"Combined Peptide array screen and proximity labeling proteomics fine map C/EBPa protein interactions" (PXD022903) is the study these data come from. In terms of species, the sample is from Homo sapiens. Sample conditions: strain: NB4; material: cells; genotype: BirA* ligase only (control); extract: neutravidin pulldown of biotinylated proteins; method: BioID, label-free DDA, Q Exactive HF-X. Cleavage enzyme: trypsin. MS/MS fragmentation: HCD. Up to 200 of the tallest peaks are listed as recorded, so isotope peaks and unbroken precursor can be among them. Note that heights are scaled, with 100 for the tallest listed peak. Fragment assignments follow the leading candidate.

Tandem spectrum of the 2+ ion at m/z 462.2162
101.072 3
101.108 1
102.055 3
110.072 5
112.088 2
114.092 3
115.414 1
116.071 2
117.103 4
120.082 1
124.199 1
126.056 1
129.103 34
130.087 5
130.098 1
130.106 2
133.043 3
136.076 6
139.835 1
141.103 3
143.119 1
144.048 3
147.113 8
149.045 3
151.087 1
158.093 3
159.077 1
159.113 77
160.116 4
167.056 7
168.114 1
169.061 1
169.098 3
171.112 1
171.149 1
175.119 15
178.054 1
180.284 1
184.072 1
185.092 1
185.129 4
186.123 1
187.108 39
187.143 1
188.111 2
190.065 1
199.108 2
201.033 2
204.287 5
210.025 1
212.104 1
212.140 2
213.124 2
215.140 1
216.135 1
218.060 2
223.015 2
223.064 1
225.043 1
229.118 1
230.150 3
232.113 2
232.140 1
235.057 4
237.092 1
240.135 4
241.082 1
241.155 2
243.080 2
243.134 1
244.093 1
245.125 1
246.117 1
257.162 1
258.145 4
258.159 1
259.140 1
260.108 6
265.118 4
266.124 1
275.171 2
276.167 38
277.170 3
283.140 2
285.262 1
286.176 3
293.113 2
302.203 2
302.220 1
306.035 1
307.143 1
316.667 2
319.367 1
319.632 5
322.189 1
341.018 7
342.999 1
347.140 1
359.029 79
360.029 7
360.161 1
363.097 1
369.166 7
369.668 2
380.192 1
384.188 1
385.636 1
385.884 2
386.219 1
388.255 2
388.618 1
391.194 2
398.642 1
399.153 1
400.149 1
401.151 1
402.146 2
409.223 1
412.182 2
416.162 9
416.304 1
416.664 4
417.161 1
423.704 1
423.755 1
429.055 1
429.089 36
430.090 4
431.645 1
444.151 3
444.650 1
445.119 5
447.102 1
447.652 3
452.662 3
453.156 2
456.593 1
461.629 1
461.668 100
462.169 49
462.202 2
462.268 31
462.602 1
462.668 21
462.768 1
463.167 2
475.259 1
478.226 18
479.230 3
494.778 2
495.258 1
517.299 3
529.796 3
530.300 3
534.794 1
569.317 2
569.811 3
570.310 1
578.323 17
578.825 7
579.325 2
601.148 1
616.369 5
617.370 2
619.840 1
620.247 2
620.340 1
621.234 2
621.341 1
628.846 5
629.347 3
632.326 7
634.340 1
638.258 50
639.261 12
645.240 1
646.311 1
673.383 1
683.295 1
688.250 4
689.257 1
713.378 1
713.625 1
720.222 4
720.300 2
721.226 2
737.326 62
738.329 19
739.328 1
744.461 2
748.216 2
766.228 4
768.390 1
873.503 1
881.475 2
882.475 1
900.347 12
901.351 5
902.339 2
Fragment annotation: imm R-NH3 (112.088), imm C(cam) (133.043), y1-NH3 (158.093), a2 (159.113), a2 M+1 (160.116), b2-H2O (169.098), y1 (175.119), b2 (187.108), b2 M+1 (188.111), int. VC[Carbamidomethyl]-CO (232.113), y2-H2O (258.159), y2-NH3 (259.140), int. VC[Carbamidomethyl] (260.108), y2 (276.167), y2 M+1 (277.170), b3 (286.176), y5++ (319.632), int. VC[Carbamidomethyl]S (347.140), y6-H2O++ (360.161), int. C[Carbamidomethyl]SD (363.097), y6++ (369.166), y6++ M+1 (369.668), y3 (391.194), int. VC[Carbamidomethyl]SD (462.169), y4 (478.226), y4 M+1 (479.230), y5-H2O (620.247), y5-NH3 (621.234), y5 (638.258), y5 M+1 (639.261), y6-NH3 (720.300), y6 (737.326), y6 M+1 (738.329), y6 M+2 (739.328)
Best match: SVVC[Carbamidomethyl]SDTR [0.99]
Monoisotopic mass: 922.4178 Da
Protein: STING ER exit protein (STEEP1, Q9H5V9)
Residues: 8-15
Residues the ladder does not order: S1-V2